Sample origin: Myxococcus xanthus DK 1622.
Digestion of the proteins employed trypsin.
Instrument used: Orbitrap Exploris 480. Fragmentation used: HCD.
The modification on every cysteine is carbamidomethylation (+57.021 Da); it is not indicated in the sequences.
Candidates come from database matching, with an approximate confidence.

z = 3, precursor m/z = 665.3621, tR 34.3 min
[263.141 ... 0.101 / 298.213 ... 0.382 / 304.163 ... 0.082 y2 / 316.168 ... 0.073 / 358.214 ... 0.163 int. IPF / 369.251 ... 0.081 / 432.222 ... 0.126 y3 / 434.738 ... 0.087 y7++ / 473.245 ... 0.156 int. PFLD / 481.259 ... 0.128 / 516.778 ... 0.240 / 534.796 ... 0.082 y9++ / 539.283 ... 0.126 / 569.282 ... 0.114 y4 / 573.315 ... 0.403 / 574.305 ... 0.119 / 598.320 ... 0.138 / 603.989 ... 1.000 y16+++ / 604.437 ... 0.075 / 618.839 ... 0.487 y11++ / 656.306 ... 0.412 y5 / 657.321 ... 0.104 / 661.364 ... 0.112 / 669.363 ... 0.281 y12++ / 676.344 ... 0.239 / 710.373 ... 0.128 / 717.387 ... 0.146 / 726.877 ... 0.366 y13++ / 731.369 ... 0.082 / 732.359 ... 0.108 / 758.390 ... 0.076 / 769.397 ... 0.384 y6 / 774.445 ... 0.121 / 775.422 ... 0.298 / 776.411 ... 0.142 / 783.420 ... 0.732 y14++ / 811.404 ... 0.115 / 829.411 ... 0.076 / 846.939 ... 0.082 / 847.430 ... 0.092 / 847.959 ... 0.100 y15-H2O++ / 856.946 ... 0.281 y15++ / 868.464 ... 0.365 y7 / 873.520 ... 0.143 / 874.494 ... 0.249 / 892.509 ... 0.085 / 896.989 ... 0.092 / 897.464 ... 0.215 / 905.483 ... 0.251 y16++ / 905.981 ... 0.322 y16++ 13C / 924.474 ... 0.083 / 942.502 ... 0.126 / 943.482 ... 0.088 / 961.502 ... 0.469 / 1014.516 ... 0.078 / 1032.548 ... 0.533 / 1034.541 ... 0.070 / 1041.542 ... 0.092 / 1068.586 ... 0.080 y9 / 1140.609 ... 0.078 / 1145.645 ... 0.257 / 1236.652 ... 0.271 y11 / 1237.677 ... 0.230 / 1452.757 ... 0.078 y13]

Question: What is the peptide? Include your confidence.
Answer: AIPFLDTPASIVLSHQER
Confidence in the match: high